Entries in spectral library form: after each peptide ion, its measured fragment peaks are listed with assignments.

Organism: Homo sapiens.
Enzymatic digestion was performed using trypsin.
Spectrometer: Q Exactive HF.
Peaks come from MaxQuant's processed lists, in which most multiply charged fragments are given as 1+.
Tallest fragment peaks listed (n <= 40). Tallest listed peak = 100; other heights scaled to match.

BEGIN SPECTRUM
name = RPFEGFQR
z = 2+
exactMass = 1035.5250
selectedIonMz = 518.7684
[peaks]
157.108  27 "y(1)-H2O"; 158.093  27 "y(1)-NH3"; 167.055  16; 171.112  17
175.119  85 "y(1)"; 175.226  8; 187.144  29; 191.050  15
212.284  23; 212.309  75; 215.137  18; 217.134  12
237.134  20 "b(2)-NH3"; 245.131  12; 254.150  16; 255.153  22
269.125  10; 271.178  15; 272.159  22; 286.152  9 "y(2)-NH3"
288.202  20; 299.062  50; 302.259  11; 344.977  17
440.718  12 "y(7) 2+"; 507.266  37 "y(4)"; 530.266  11 "b(4)"; 570.269  17 "b(5)-NH3"
587.293  28 "b(5)"; 636.308  15 "y(5)"; 689.329  19; 706.367  35 "a(6)"
717.332  12 "b(6)-NH3"; 734.361  29 "b(6)"; 783.386  31; 862.428  18
863.405  23 "y(7)-NH3"; 880.425  76 "y(7)"; 1019.512  54; 1036.526  100 "precursor"
END SPECTRUM
How sure: secure, 99%